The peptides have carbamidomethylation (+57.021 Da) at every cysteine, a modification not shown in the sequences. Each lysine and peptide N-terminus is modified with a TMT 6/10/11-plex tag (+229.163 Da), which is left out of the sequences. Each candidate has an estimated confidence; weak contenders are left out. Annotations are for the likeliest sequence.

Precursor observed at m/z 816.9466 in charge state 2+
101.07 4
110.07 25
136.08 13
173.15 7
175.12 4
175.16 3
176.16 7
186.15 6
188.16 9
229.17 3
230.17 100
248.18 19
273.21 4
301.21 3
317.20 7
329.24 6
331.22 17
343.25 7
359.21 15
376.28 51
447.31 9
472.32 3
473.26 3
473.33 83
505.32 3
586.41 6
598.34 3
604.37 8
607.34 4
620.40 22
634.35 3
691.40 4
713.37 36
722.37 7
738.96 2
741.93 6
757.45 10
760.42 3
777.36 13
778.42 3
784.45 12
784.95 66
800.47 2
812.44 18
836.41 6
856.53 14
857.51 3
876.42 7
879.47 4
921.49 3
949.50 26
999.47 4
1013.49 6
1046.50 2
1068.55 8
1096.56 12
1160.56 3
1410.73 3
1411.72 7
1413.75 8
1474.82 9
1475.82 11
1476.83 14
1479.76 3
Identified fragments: y1 +K 376.28 | y2 +P 473.33 | y3 +F 620.40 | y4 +H 757.45 | y5 +V 856.53 | b1 +E 359.21 | b5 777.36 | b6 +V 876.42 | b7 +H 1013.49 | b8 +F 1160.56 | b4-CH4SO 598.34 | b5-CH4SO 713.37 | b6-CH4SO 812.44 | b7-CH4SO 949.50 | b8-CH4SO 1096.56 | a1 331.22 | precursor-CH4SO²⁺ 784.95 | H immonium 110.07 | cleaved tag 230.17
ID: EM[+15.9949]GVDVHFPK
Estimated probability: 0.99
PTMs: oxidation on M2
Elemental formula: C68[13C]8H119N15[15N]2O20S
Calculated monoisotopic mass: 1631.8747 Da
Precursor mass error: +2.4 ppm
From protein: Neuroblast differentiation-associated protein AHNAK (AHNAK, Q09666)
Location: 5677-5686
Species: Homo sapiens
Precursor neutral mass: 1631.879 Da
Residues whose order the peaks leave open: M2-D5

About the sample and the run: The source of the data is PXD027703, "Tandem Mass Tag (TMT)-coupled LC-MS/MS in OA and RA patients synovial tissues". The sample originates from Homo sapiens. Sample details: run type: fraction series; material: synovial tissue; mixed groups: rheumatoid arthritis pools and osteoarthritis pools; extract: high pH reversed-phase peptide fraction. The digestion used trypsin. MS/MS on Q Exactive, fragmentation by HCD.